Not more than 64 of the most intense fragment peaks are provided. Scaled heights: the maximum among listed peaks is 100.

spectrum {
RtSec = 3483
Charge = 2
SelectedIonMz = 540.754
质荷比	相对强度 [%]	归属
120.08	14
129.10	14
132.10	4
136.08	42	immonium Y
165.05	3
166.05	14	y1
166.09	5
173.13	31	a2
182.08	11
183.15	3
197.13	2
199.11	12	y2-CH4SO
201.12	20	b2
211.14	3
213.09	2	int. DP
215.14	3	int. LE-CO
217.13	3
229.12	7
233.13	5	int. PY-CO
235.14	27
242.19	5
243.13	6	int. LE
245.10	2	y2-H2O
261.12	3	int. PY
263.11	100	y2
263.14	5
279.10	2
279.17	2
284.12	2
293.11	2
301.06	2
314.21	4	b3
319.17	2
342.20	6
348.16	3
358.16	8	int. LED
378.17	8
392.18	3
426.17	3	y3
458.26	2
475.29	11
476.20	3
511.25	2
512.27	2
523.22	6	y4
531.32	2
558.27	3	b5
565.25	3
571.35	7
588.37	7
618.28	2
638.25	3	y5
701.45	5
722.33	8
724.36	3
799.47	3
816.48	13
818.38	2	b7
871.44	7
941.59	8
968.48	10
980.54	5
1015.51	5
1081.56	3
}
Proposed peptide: SLLEDPYPM[Oxidation]
Match confidence: 99%
Species: Homo sapiens
Order not shown by the fragments: S1-L2
Probable co-eluting peptide: VYDLLKTNL/2 at m/z 539.81, with y1 132.10, b3 378.17, y4 475.29, y5 588.37, y6 701.45, y7 816.48

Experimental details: organism=Homo sapiens. Sample conditions: strain: C1R.B*35:01; material: B-lymphoblastoid cells; genotype: transfected with HLA-B*35:01; treatment: uninfected; extract: HLA class I peptides immunopurified with W6/32 antibody; fraction: pool 5. Take into account that no protease digestion was applied to these peptides. For these measurements the instrument was Q Exactive.